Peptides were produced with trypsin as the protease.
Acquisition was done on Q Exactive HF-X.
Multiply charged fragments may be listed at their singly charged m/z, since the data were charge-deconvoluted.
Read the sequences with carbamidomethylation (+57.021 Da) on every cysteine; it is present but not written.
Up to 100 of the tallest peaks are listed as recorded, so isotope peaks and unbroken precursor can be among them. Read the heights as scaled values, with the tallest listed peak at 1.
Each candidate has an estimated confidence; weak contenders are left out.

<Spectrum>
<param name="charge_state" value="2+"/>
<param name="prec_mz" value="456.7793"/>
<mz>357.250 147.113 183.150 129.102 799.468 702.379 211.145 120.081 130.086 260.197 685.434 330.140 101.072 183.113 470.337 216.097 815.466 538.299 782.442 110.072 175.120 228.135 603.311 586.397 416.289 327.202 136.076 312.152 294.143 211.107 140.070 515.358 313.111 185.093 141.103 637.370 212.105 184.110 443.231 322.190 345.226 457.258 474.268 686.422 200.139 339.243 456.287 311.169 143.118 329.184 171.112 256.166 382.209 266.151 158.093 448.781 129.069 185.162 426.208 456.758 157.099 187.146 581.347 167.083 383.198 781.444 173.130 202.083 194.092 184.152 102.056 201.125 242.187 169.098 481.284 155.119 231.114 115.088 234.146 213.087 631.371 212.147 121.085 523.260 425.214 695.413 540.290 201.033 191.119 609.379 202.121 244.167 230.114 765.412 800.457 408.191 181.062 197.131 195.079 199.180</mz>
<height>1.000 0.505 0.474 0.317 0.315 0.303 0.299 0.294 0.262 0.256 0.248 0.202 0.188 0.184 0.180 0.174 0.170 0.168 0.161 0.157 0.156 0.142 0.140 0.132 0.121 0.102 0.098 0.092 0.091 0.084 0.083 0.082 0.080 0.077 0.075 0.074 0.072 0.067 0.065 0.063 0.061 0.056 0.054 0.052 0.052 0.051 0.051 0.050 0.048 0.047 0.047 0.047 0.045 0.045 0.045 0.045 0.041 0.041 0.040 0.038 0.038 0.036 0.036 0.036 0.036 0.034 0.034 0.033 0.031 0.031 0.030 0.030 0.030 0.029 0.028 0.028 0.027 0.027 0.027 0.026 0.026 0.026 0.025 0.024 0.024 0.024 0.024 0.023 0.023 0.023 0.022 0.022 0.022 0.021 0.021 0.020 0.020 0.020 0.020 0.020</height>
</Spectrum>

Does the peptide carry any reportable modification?
No modifications to list.

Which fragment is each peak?
mz,ion
147.113,y1 +K
260.197,y2 +L
357.250,y3 +P
470.337,y4 +L
799.468,y7 +NSQ
228.135,b2 +IN
129.102,y1-H2O
130.086,y1-NH3
242.187,y2-H2O
782.442,y7-NH3
211.107,b2-NH3
425.214,b4-H2O
538.299,b5-H2O
200.139,a2
329.184,SQL internal
330.140,NSQ internal
101.072,Q immonium

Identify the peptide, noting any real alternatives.
  INSQLPLK: 99%

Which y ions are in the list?
y1, y2, y3, y4 and y7.

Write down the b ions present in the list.
b2.

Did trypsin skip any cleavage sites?
Missed sites: 0.

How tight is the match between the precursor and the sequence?
m/z (calc) = 456.7793; error = 0.0 ppm.